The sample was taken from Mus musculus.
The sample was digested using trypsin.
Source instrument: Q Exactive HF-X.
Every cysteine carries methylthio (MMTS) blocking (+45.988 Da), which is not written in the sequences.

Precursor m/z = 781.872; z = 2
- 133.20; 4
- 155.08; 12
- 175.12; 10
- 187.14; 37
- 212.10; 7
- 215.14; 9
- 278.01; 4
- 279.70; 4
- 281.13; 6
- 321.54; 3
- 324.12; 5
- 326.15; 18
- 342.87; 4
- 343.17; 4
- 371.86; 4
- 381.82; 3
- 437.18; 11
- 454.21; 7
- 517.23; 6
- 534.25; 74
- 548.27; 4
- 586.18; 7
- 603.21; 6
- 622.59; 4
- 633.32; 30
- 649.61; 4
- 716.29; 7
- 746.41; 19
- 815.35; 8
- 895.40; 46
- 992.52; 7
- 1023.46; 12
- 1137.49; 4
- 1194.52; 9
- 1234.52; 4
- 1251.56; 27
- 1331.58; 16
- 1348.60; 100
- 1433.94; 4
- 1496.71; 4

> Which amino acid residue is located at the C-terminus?
Residue: arginine (R).

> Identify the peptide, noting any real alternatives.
{"TLPGGNQCIVPICR": 0.99}

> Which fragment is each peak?
155.08 int PG | 175.12 y(1) | 187.14 a(2) | 212.10 int PGG | 215.14 b(2) | 324.12 y(2) | 326.15 int PGGN | 454.21 int PGGNQ | 517.23 y(4)-NH3 | 534.25 y(4) | 603.21 int PGGNQC | 633.32 y(5) | 746.41 y(6) | 895.40 y(7) | 1023.46 y(8) | 1194.52 y(10) | 1234.52 y(11)-NH3 | 1251.56 y(11) | 1331.58 y(12)-NH3 | 1348.60 y(12)

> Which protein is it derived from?
Fibrillin-1 (Fbn1, Q61554), residues 73 to 86 (shared; other genes: 1).

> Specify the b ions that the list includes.
b2.

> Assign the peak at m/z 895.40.
m/z 895.40: y(7), the last 7 residues (CIVPICR), charge 1+.